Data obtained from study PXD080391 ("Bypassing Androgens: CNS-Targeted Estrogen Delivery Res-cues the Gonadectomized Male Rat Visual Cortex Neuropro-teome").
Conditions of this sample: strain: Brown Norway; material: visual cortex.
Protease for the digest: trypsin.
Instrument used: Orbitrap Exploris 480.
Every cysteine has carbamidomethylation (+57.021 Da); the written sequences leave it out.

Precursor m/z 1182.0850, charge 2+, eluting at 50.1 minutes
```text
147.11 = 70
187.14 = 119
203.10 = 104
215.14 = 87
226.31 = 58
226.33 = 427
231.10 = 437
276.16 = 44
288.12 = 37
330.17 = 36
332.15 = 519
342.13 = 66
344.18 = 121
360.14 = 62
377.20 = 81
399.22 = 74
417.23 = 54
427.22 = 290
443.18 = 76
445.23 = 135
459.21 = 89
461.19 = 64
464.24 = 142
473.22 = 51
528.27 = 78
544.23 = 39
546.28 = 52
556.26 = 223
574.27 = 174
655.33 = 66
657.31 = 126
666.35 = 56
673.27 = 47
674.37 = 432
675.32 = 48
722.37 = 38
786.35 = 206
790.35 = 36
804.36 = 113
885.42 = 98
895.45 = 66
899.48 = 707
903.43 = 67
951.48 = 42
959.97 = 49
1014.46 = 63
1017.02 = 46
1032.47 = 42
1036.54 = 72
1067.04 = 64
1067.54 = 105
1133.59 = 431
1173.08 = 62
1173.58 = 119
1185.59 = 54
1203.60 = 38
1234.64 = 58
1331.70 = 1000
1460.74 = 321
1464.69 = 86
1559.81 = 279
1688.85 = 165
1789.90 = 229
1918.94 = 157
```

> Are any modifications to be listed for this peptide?
Nope.

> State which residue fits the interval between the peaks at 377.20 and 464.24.
The spacing comes out at 87.04. That corresponds to serine (S), residue mass 87.03.

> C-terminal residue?
Lysine, K.

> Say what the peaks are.
147.11 is y1, 276.16 is y2, 377.20 is y3, 464.24 is y4, 674.37 is y6, 899.48 is y8, 1036.54 is y9, 1133.59 is y10, 1234.64 is y11, 1331.70 is y12, 666.35 is y12(2+), 1460.74 is y13, 1559.81 is y14, 1688.85 is y15, 1789.90 is y16, 895.45 is y16(2+), 1918.94 is y17, 959.97 is y17(2+), 1067.04 is y19(2+), 231.10 is b2, 332.15 is b3, 445.23 is b4, 574.27 is b5, 675.32 is b6, 804.36 is b7, 903.43 is b8, 1032.47 is b9, 1464.69 is b13, 722.37 is y13-NH3(2+), 427.22 is b4-H2O, 556.26 is b5-H2O, 657.31 is b6-H2O, 786.35 is b7-H2O, 885.42 is b8-H2O, 1014.46 is b9-H2O, 203.10 is a2, 417.23 is a4, 546.28 is a5, 1173.08 is precursor-H2O(2+), 1173.58 is precursor-NH3(2+), 187.14 is int(TI-CO), 215.14 is int(TI), 330.17 is int(TEV), 342.13 is int(ETE-H2O), 344.18 is int(ETI), 360.14 is int(ETE), 399.22 is int(PLST), 459.21 is int(ETEV), 473.22 is int(ETIE), 528.27 is int(PLSTE), 1067.54 is y19(2+) M+1

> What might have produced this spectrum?
TETIETEVEPTPHPQPLSTEK [99%]